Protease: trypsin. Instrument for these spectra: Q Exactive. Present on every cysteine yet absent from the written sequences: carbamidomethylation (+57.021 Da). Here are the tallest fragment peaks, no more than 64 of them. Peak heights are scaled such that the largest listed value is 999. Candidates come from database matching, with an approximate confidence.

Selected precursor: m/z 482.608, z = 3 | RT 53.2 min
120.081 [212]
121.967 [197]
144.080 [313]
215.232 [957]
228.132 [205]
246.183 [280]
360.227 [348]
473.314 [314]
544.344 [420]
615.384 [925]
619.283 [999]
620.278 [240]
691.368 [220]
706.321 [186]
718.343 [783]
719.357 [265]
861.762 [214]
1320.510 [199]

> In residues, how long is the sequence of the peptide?
The peptide is 13 residues long.

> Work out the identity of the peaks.
y2 246.183, y3 360.227, y4 473.314, y5 544.344, y6 615.384, b5 619.283, b6 718.343, imm(F) 120.081

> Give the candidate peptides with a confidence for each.
AFRDEVLAAINVK
Match confidence: 0.99
Other possibilities: none close

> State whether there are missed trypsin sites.
1 in total, after R3.

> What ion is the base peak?
The m/z 619.283 peak is b5, meaning the first 5 residues (AFRDE), charge 1+.